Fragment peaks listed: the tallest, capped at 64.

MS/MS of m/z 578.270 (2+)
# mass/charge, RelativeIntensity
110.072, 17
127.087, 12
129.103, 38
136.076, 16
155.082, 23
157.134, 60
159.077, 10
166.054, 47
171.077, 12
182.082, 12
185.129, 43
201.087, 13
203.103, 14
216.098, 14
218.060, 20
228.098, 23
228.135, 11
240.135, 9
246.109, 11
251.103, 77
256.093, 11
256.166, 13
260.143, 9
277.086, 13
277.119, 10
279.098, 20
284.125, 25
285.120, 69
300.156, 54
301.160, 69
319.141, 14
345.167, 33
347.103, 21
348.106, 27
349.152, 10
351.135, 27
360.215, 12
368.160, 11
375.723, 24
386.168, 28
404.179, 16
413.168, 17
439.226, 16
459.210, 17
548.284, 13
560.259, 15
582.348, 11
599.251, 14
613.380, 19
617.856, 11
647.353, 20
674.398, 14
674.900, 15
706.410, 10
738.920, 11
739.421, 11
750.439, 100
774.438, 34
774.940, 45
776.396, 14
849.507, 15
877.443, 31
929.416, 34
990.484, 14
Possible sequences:
1. DYTEVKTHY, probability 99%
PTMs: none | Monoisotopic mass: 1154.5244 Da | Bonds covered: 6 of 8 | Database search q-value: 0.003 | Species: Homo sapiens | Observed mass: 1154.525 Da
Ions assigned:
  110.07 H immonium
  136.08 Y immonium
  182.08 y1
  251.10 a2
  279.10 b2
  319.14 y2
  439.23 y7^2
  548.28 y4
  647.35 y5
  776.40 y6
  877.44 y7

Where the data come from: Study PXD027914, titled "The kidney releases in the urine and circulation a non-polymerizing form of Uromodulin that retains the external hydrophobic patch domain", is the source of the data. The sample material stems from Homo sapiens. Sample conditions: method: Orbitrap Fusion Lumos, chymotrypsin digest, EThcD. Proteolysis: chymotrypsin. Peptides were fragmented with HCD.